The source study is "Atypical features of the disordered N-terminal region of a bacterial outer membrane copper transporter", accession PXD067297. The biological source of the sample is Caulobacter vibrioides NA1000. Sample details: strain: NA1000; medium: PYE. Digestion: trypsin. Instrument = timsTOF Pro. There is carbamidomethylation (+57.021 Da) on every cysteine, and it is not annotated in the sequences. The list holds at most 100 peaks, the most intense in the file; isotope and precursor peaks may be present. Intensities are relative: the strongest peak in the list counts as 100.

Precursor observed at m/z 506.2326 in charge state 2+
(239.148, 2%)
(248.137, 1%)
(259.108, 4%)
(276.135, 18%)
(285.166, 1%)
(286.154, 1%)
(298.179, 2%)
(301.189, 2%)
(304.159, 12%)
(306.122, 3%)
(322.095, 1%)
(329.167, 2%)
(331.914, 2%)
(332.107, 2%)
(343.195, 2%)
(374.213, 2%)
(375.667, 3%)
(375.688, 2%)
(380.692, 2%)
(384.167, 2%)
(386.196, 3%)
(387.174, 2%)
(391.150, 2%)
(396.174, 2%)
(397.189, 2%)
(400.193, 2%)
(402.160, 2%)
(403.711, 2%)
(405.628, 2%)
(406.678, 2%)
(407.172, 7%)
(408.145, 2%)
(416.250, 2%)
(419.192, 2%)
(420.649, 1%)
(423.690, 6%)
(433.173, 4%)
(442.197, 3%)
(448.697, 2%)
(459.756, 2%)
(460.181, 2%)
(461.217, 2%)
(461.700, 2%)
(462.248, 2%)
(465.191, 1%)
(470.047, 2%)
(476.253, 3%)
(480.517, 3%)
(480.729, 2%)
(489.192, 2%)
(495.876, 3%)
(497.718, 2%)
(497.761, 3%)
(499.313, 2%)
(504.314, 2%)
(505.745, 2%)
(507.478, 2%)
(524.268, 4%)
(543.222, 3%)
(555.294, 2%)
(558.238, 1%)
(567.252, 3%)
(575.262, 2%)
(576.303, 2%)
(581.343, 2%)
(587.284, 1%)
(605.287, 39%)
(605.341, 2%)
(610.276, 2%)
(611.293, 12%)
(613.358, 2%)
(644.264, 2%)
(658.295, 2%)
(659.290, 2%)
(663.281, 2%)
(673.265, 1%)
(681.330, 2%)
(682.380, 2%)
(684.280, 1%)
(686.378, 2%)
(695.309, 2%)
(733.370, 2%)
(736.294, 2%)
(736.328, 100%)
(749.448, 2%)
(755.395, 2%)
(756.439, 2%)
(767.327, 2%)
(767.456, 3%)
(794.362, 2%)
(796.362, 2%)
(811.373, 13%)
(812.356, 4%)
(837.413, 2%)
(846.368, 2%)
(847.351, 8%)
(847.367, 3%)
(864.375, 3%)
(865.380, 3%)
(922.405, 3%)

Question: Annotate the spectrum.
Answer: a2 (248.14); b2-NH3 (259.11); b2 (276.14); y2-H2O (286.15); y2 (304.16); internal SDE (332.11); y3-NH3 (402.16); b3 (407.17); y3 (419.19); y7-H2O 2+ (423.69); internal MVSD (433.17); y4-NH3 (489.19); p-NH3 2+ (497.72); b5-H2O (575.26); y5-H2O (587.28); y5 (605.29); y6 (736.33); y7-H2O (846.37); y7-NH3 (847.37); y7 (864.38); y7 M+1 (865.38)

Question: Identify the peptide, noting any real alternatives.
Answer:
- FQMVSDER (99%)

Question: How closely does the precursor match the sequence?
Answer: Error in ppm: +1.5 (calculated m/z 506.2318).

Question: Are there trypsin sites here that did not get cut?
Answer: No missed sites.